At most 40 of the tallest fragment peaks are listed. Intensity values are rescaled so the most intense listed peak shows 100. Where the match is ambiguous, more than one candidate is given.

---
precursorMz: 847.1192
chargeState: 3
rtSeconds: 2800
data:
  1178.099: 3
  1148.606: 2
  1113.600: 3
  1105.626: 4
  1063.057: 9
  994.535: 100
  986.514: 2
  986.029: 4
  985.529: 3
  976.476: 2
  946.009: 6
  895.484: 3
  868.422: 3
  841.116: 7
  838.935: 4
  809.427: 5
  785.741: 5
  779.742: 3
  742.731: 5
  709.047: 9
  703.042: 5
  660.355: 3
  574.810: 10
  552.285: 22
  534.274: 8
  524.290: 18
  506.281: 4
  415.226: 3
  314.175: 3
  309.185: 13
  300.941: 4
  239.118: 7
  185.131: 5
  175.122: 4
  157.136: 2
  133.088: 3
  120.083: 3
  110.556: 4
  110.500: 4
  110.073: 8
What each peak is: 175.12: y1 +R, 660.36: y5, 1148.61: y9, 574.81: y9++, 838.94: y14++, 895.48: y15++ +L, 946.01: y16++ +T, 994.54: y17++ +P, 1063.06: y18++ +H, 1113.60: y19++ +T, 742.73: y19+++, 785.74: y20+++ +E, 809.43: y21+++ +A, 185.13: b2 +LA, 314.18: b3 +E, 415.23: b4 +T, 552.29: b5 +H, 985.53: y17-H2O++, 986.03: y17-NH3++, 534.27: b5-H2O, 157.14: a2, 524.29: a5, 841.12: prec-H2O+++, 239.12: internal TH, 110.07: immonium H, 120.08: immonium F
Rank 1: LAETHPTLTVVNDQFGRPTWTR
Match confidence: probable
Modified residues: none | Elemental formula: C113H175N33O34 | Theoretical neutral mass: 2538.2979 Da | Share of listed intensity explained: 80% | Bond coverage: 11 of 21 | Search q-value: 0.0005 | Order not shown by the fragments: T9-D13, Q14-R17, P18-T21

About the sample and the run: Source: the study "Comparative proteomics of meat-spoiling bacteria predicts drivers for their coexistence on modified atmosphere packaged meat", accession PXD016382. Experimental condition: material: bacterial cells; medium: meat simulation medium; time: exponential growth phase. The proteins had been digested by trypsin. Spectra were recorded on Q Exactive HF-X using HCD fragmentation.